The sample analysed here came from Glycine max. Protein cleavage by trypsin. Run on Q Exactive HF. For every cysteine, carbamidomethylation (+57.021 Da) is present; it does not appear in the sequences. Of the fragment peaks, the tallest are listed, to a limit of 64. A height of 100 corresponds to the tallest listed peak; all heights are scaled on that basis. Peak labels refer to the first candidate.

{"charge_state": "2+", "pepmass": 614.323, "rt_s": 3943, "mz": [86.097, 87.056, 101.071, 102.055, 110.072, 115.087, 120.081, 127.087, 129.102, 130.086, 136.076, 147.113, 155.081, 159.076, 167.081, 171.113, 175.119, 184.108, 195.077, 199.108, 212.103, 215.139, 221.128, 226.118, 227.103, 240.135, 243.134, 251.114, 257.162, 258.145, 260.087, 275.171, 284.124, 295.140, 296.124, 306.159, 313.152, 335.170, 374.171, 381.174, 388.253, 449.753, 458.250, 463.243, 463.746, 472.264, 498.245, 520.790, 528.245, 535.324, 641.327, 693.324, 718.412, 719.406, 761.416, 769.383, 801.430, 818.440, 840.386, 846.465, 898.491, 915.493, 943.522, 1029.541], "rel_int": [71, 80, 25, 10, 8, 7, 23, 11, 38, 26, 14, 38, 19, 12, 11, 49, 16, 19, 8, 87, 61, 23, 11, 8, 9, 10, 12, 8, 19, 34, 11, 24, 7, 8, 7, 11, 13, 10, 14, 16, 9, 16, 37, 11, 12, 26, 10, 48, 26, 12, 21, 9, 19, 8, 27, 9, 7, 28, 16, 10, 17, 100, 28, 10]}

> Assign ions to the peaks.
147.113 → y1
275.171 → y2
388.253 → y3
535.324 → y4
761.416 → y6
818.440 → y7
915.493 → y8
458.250 → y8^2
1029.541 → y9
199.108 → b2
313.152 → b3
693.324 → b7
840.386 → b8
129.102 → y1-18
130.086 → y1-17
257.162 → y2-18
258.145 → y2-17
295.140 → b3-18
296.124 → b3-17
171.113 → a2
127.087 → internal-PG-28
155.081 → internal-PG
184.108 → internal-PN-28
212.103 → internal-PN
227.103 → internal-PE
284.124 → internal-GPE
374.171 → internal-PEF
381.174 → internal-PGPE
528.245 → internal-PGPEF
641.327 → internal-PGPEFI
86.097 → Imm-L/I
87.056 → Imm-N
101.071 → Imm-Q
102.055 → Imm-E
120.081 → Imm-F

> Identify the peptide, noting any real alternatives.
TPNPGPEFIQK (0.99)

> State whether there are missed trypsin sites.
No site was missed.